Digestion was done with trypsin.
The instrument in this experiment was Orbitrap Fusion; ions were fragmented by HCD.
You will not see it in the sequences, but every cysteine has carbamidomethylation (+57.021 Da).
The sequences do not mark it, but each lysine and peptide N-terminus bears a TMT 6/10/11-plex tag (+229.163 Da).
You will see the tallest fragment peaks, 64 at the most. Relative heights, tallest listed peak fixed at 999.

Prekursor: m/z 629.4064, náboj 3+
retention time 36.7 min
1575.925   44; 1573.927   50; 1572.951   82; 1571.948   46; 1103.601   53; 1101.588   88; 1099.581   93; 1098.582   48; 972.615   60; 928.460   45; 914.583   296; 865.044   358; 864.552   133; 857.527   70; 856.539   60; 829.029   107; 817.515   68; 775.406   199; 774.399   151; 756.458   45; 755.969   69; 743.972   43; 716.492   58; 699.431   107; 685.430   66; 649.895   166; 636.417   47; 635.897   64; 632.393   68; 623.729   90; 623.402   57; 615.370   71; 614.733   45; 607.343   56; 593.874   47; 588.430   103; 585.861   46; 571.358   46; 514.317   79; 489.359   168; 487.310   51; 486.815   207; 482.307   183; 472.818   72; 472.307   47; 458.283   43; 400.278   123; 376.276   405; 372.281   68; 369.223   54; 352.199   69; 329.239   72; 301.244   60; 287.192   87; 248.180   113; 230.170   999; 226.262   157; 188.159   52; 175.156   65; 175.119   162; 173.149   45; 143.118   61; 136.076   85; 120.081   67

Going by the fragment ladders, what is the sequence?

Precursor m/z = 629.4064, charge = 3+, neutral mass = 1885.197 Da.

y series, reading in from the C-terminus, initial value water plus a proton (19.018):
y1 376.276: +357.258 = K(+229.16)
y2 489.359: +113.083 = L/I
y3 588.430: +99.071 = V
y4 716.492: +128.062 = Q
y6 914.583: +198.091 = a gap, perhaps P + T
How far from the last y ion to MH+? 971.62 = a stretch of undetermined residues

b series | from N-terminus | start H+ (1.007):
b1 287.192: +286.185 = G with the terminal +229.16
b2 400.278: +113.086 = L/I
b3 514.317: +114.039 = N
b4 615.370: +101.053 = T
b5 972.615: +357.245 = K(+229.16)

From these steps alone: GLNTK(198.091 Da)QVLK. I and L are not distinguished.

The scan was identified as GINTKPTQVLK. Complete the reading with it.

- PT: calculated 198.100, observed 198.091
The peptide's calculated mass is 1885.197 Da.

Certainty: confident, 99%
Matched peaks:
230.170	whole tag
287.192	b1+
372.281	a2+
376.276	y1+
400.278	b2+
486.815	b5++
489.359	y2+
514.317	b3+
585.861	b7++
588.430	y3+
615.370	b4+
623.402	parent-H2O+++
623.729	parent-NH3+++
636.417	y7++
649.895	b8++
699.431	b9++
716.492	y4+
743.972	y9++
755.969	b10++
914.583	y6+
972.615	b5+